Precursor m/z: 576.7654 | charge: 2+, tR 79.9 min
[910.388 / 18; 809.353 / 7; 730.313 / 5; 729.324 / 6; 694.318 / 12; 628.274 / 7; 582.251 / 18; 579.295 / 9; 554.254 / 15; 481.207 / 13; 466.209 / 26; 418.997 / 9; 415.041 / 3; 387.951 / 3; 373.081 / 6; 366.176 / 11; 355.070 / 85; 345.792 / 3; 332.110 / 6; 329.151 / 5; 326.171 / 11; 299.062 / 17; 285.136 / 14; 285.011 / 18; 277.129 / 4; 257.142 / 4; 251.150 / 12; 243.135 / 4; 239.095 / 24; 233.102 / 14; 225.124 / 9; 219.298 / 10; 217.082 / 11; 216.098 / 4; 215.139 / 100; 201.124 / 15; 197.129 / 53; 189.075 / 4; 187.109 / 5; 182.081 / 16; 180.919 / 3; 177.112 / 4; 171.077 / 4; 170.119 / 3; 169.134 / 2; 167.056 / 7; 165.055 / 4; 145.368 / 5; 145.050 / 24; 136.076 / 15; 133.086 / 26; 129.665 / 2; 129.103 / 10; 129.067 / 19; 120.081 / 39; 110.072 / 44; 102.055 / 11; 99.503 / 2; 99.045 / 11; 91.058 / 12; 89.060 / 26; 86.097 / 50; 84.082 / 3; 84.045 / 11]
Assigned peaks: 182.081 (y1); 329.151 (y2); 466.209 (y3); 579.295 (y4); 694.318 (y5); 809.353 (y6); 910.388 (y7); 243.135 (b2); 225.124 (b2-H2O); 326.171 (b3-H2O); 102.055 (a1); 215.139 (a2); 332.110 (int. TDD); 366.176 (int. DLH); 481.207 (int. DDLH); 84.045 (immonium E-H2O); 86.097 (immonium L/I); 110.072 (immonium H); 120.081 (immonium F); 136.076 (immonium Y)
First choice: EITDDLHFY
Match probability: 0.99
PTMs: none; Molecular formula: C53H73N11O18; Calculated mass: 1151.5135 Da; Share of listed intensity explained: 44%; Protein: Staphylococcal nuclease domain-containing protein 1 (SND1, Q7KZF4); Observed mass: 1151.516 Da; Order not fixed by the main ion series: E1-I2

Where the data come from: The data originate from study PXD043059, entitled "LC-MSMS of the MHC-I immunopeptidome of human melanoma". The sample originates from Homo sapiens. Experimental condition: extract: MHC class I immunoprecipitated peptides. Measurement was carried out with no protease digestion. The spectra were recorded on orbitrap.